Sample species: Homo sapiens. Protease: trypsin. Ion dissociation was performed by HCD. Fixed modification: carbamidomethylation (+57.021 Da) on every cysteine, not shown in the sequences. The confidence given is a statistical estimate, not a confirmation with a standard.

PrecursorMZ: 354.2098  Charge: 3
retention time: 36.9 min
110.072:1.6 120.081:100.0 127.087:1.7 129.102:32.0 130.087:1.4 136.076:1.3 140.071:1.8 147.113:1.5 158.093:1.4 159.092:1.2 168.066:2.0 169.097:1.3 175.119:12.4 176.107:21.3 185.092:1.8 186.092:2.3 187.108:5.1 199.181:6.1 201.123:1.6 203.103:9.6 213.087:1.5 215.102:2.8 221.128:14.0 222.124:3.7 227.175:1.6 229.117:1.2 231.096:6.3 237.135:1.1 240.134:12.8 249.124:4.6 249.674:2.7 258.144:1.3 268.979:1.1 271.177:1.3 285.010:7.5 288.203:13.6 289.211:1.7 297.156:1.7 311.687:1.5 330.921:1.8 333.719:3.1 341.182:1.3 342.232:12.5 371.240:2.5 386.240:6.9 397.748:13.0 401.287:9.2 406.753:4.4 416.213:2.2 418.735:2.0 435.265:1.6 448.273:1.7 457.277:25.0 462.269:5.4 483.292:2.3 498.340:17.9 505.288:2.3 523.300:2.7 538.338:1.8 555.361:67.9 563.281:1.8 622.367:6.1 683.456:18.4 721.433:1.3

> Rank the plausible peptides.
* FTEKGPLLR | confident

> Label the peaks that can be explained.
Imm-F = 120.081, y5 = 555.361, y8²⁺ = 457.277, y6 = 683.456, y4 = 498.340, a2 = 221.128, y2 = 288.203, y7-H2O²⁺ = 397.748, int. EK-H2O = 240.134, y6²⁺ = 342.232, y1 = 175.119, int. TE-CO = 203.103, y3 = 401.287, int. TE = 231.096, int. LL-CO = 199.181, b2 = 249.124, y7²⁺ = 406.753, y6-NH3²⁺ = 333.719, y4²⁺ = 249.674, int. TEKG = 416.213, b5 = 563.281, y5-NH3 = 538.338, y8-H2O²⁺ = 448.273, int. LL = 227.175, int. TE-H2O = 213.087, y1-NH3 = 158.093, int. EK = 258.144, y2-NH3 = 271.177

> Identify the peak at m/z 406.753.
m/z 406.753 represents y7²⁺, namely the last 7 residues (EKGPLLR), charge 2+.

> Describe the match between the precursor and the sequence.
Compared with the calculated m/z (354.2098), the error amounts to -0.1 ppm.

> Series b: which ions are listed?
b2 and b5.

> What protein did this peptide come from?
Zinc finger and BTB domain-containing protein 48 (ZBTB48, P10074), residues 530 to 538.